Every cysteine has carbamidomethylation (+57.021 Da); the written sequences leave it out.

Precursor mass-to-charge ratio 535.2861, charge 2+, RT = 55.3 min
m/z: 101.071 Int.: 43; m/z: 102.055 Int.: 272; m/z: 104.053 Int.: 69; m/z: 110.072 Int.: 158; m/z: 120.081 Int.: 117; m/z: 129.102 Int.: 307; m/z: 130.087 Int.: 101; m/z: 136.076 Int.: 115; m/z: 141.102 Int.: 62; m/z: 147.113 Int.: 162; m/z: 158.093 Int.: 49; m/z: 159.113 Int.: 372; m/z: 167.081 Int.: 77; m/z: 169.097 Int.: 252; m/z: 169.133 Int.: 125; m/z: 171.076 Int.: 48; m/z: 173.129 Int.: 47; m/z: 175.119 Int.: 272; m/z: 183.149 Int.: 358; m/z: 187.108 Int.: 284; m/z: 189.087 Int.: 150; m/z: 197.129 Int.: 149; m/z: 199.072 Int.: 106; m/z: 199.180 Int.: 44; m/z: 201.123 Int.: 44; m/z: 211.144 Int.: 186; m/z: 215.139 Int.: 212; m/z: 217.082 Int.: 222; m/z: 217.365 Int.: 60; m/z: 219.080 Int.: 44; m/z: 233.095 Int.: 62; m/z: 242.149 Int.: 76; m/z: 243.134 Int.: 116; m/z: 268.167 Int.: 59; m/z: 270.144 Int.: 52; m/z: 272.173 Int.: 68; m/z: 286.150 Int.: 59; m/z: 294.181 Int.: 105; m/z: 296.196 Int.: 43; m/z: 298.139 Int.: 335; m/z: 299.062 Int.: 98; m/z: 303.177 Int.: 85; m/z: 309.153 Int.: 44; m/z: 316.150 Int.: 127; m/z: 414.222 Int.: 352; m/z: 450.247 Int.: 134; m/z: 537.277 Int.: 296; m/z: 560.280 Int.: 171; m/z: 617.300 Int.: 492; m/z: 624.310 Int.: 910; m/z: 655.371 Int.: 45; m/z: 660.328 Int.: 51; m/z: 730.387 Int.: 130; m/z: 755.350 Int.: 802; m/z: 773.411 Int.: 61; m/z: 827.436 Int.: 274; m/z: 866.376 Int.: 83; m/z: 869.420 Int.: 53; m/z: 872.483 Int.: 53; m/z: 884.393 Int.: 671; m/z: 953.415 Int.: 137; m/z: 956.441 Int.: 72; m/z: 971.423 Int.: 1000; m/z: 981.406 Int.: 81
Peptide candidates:
  LEPLGPGSSGR, probability 99%
Modified residues: none
Elemental formula: C45H76N14O16
Calculated mass: 1068.5564 Da
Cleavages seen: 5 of 10
Protein: Protein bassoon (BSN, Q9UPA5)
Observed mass: 1068.558 Da
Peaks accounted for:
175.12: y1
560.28: y6
617.30: y7
309.15: y7²⁺
730.39: y8
827.44: y9
414.22: y9²⁺
243.13: b2
158.09: y1-NH3
215.14: a2
102.06: imm. E

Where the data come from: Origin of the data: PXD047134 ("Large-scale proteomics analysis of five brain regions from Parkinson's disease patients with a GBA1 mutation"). The sample was taken from Homo sapiens. Sample conditions: material: brain tissue; clinical group: idiopathic Parkinson's disease. Proteolytic enzyme: trypsin. Acquisition details: instrument Q Exactive HF, fragmentation HCD.